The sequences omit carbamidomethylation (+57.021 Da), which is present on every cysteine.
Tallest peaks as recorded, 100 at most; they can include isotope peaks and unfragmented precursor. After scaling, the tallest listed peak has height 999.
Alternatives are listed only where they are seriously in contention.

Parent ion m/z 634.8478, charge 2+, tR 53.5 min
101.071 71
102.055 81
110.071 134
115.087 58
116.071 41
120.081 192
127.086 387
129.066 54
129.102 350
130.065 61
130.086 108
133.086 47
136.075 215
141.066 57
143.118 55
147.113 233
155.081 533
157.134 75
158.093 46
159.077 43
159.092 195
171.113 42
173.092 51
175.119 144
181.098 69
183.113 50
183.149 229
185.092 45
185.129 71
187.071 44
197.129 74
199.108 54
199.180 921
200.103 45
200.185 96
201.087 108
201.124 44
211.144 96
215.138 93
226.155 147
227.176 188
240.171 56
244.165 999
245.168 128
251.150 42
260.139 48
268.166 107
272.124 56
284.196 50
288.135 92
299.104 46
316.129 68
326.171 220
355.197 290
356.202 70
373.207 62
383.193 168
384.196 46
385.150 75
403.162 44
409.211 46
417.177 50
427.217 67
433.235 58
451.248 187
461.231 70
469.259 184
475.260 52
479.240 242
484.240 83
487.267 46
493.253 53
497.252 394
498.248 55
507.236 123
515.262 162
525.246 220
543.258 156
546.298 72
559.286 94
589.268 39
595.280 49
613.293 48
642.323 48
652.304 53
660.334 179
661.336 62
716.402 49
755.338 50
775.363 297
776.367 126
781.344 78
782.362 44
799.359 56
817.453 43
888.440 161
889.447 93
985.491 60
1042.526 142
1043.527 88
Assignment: LLGPLDTWEPK (99%)
Calculated mass: 1267.6812 Da
Error: -0.2 ppm
Matched intensity: 49%
Annotated peaks: 147.113 y1 +K, 244.165 y2 +P, 373.207 y3 +E, 559.286 y4 +W, 660.334 y5 +T, 775.363 y6 +D, 888.440 y7 +L, 985.491 y8 +P, 493.253 y8++, 1042.526 y9 +G, 227.176 b2 +LL, 284.196 b3 +G, 129.102 y1-H2O, 130.086 y1-NH3, 226.155 y2-H2O, 355.197 y3-H2O, 642.323 y5-H2O, 199.180 a2, 268.166 LGP internal, 326.171 PLD internal, 383.193 GPLD internal, 385.150 DTW-H2O internal, 403.162 DTW internal, 417.177 TWE internal, 427.217 PLDT internal, 613.293 PLDTW internal, 102.055 E immonium, 159.092 W immonium, 200.185 a2 iso1, 245.168 y2 iso1, 356.202 y3-H2O iso1, 384.196 GPLD internal iso1, 661.336 y5 iso1, 776.367 y6 iso1, 889.447 y7 iso1, 1043.527 y9 iso1

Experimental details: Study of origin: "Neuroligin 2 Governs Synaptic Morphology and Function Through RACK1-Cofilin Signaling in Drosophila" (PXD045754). Taxonomy: Drosophila melanogaster. Experimental condition: extract: affinity pull-down. The proteins were cleaved with trypsin. The mass spectrometer used was Q Exactive, with HCD as the fragmentation method.